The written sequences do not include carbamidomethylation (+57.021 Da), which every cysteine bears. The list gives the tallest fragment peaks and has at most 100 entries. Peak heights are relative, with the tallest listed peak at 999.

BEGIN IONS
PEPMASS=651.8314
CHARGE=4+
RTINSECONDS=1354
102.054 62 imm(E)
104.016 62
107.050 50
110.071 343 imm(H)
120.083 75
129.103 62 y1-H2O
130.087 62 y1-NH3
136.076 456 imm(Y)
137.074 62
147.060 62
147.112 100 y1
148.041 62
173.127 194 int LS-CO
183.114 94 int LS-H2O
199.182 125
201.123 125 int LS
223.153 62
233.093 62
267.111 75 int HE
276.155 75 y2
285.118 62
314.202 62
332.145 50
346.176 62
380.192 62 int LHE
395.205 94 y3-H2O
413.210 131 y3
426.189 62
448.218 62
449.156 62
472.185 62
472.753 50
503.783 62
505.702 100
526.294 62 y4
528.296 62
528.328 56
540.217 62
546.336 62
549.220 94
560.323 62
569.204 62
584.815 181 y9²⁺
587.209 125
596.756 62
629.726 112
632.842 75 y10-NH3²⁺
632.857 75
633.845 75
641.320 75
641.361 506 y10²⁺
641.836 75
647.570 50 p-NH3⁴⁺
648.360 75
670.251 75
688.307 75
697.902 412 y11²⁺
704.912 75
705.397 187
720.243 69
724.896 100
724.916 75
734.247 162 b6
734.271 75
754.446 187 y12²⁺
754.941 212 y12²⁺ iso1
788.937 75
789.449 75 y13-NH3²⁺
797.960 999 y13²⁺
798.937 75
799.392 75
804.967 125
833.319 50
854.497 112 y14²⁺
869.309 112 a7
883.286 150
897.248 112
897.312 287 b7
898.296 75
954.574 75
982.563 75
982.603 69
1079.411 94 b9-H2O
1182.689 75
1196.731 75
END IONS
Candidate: MPCTEDYLSLILNRLCVLHEK, 0.99
Modified residues: only the fixed ones
Molecular formula: C113H186N30O34S3
Error: +2.1 ppm
Order not fixed by the main ion series: M1-D6, N13-V17

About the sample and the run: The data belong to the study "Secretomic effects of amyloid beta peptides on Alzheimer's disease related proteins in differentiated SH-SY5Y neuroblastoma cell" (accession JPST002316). This sample is of Homo sapiens origin. Experimental condition: strain: SH-SY5Y; material: culture medium (secretome); treatment: none; medium: DMEM with 10% FBS; method: nanoLC ZenoTOF 7600 DDA. The enzyme used for digestion was trypsin. The spectra were recorded with HCD fragmentation.